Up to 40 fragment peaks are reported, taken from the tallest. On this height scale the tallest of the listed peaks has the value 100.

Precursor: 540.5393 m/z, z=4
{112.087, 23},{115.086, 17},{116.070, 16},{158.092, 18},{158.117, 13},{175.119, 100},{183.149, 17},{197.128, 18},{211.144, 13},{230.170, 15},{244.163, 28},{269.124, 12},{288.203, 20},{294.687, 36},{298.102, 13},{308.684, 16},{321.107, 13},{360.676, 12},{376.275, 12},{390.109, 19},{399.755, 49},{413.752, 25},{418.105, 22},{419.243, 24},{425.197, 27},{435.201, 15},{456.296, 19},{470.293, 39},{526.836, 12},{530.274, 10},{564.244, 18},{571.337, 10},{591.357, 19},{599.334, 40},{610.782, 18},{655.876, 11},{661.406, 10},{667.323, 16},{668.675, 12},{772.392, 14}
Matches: {"[TMT6plex]-TREPLILEEEREMER": "99%"}
PTMs: a TMT 6/10/11-plex tag on the N-terminus
Chemical formula: C88[13C]4H156N25[15N]O31S
Mass error: +1.2 ppm
Bonds covered: 11 of 14
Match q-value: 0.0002
Protein match: WD repeat-containing protein 3 (WDR3, Q9UNX4)
Location: 705-719
Species: Homo sapiens
Precursor neutral mass: 2158.128 Da
Order not shown by the fragments: T1-R2, P4-L5, M13-E14
Peak identities: 112.087 imm(R-NH3), 158.092 y1-NH3, 175.119 y1, 183.149 int(PL-CO), 211.144 int(PL), 230.170 tag ion, 244.163 b2²⁺, 308.684 b3²⁺, 360.676 y5²⁺, 413.752 b5²⁺, 425.197 y6²⁺, 435.201 y3, 470.293 b6²⁺, 526.836 b7²⁺, 564.244 y4, 591.357 b8²⁺, 599.334 b3-NH3, 610.782 y9²⁺, 655.876 b9²⁺, 667.323 y10²⁺, 772.392 y12²⁺

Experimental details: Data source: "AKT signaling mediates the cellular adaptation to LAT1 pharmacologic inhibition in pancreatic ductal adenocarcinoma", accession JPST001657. The sample comes from Homo sapiens. The sample: strain: MIA PaCa-2; material: cells. The protease used was trypsin. Tandem mass spectra were obtained on Q Exactive.